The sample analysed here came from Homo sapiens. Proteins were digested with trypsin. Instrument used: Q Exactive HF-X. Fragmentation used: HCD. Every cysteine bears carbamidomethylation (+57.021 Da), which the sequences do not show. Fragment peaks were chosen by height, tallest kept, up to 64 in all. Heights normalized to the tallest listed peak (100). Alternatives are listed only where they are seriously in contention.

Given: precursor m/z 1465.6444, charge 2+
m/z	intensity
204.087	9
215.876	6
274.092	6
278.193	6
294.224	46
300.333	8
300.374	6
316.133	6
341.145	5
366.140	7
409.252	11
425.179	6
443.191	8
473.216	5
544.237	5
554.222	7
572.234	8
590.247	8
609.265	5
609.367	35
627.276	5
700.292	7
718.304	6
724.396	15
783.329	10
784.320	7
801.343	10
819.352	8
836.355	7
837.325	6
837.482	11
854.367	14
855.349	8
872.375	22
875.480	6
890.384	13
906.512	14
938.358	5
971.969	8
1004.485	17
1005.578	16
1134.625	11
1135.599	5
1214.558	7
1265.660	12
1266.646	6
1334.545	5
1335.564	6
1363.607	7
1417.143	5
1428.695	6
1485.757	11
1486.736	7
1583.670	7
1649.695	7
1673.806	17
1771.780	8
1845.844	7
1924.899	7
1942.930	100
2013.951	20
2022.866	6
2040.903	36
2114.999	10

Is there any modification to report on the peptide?
Yes, report phosphorylation on S21 and a heavy SILAC label on R28.

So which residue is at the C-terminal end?
Arginine (R)

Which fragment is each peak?
294.224 [y2 +LR[Label:13C(6)]], 409.252 [y3 +D], 609.367 [y5 +SL], 724.396 [y6 +D], 837.482 [y7 +L], 1004.485 [y8 +S[Phospho]], 1771.780 [y15], 2040.903 [y18 +PGD], 590.247 [b7], 718.304 [b8 +Q], 819.352 [b9 +T], 890.384 [b10 +A], 906.512 [y8-H3PO4], 1005.578 [y9-H3PO4], 1134.625 [y10-H3PO4], 1265.660 [y11-H3PO4], 1428.695 [y12-H3PO4], 1485.757 [y13-H3PO4], 1673.806 [y15-H3PO4], 1845.844 [y17-H3PO4], 1942.930 [y18-H3PO4], 2022.866 [y18-H2O], 971.969 [y18-H3PO4^2], 2013.951 [y19-H3PO4], 2114.999 [y20-H3PO4], 443.191 [b6-H2O], 572.234 [b7-H2O], 700.292 [b8-H2O], 801.343 [b9-H2O], 872.375 [b10-H2O], 341.145 [internal APGD]

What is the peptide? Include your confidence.
1. SSAGSAEQTAPGDSTGYMEVS[Phospho]LDSLDLR[Label:13C(6)] - 99%